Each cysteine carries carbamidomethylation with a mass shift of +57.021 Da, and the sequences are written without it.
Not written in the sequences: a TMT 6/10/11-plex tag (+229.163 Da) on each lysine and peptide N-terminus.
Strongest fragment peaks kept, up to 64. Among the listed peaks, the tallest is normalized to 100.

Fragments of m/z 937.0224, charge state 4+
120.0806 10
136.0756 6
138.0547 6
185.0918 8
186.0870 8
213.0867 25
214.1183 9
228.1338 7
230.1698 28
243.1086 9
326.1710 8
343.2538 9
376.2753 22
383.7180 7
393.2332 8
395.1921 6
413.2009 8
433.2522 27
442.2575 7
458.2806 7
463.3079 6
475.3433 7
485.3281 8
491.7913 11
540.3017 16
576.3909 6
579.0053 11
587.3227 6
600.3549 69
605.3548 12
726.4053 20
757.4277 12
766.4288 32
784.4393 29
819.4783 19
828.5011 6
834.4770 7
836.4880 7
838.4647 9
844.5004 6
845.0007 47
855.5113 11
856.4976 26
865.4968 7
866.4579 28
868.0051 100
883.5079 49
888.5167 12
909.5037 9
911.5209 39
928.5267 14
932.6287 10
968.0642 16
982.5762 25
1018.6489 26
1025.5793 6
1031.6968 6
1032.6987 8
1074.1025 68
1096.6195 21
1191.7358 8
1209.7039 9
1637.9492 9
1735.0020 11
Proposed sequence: LAADPSVVNLGQGFPDISPPSYVKEELSK
Estimated probability: 99%
PTMs: only the fixed ones
Molecular formula: C162[13C]12H277N36[15N]3O51
Precursor mass error: +0.3 ppm
Matched intensity: 66%
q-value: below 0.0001
Protein match: Kynurenine--oxoglutarate transaminase 3 (Kyat3, Q71RI9)
Taxon: Mus musculus
Residues whose order the peaks leave open: P5-S6, G11-F14, P20-V23
Ions assigned: y1 (376.28), y2 (463.31), y3 (576.39), y5 (834.48), y6 (1191.74), y10 (1637.95), y10++ (819.48), y11 (1735.00), y11++ (868.01), y11+++ (579.01), y12++ (911.52), y13++ (968.06), y14++ (1025.58), y15++ (1074.10), b1 (343.25), b3 (485.33), b4 (600.35), b6 (784.44), b7 (883.51), b8 (982.58), b9 (1096.62), b10 (1209.70), b6-H2O (766.43), b7-H2O (865.50), a7 (855.51), int(PS) (185.09), int(GQ) (186.09), int(DP) (213.09), int(VN) (214.12), int(NL) (228.13), int(GQG) (243.11), int(PDI) (326.17), int(PDIS) (413.20), Imm-F (120.08), Imm-Y (136.08), intact tag (230.17)
Likely co-fragmented peptide: LDELGVPLYAVVK (2+, m/z 937.57): b2 (458.28), y2 (475.34), b3 (587.32), b5 (757.43), b6 (856.50), y7 (1018.65)

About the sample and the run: Sample species: Mus musculus. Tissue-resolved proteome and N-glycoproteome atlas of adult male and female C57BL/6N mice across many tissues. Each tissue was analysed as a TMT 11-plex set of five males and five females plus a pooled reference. Recorded for this sample: strain: C57BL/6N; sex: male and female mixed in TMT set. Cleavage enzyme: trypsin. Spectra were recorded on Orbitrap Exploris 240 using HCD fragmentation.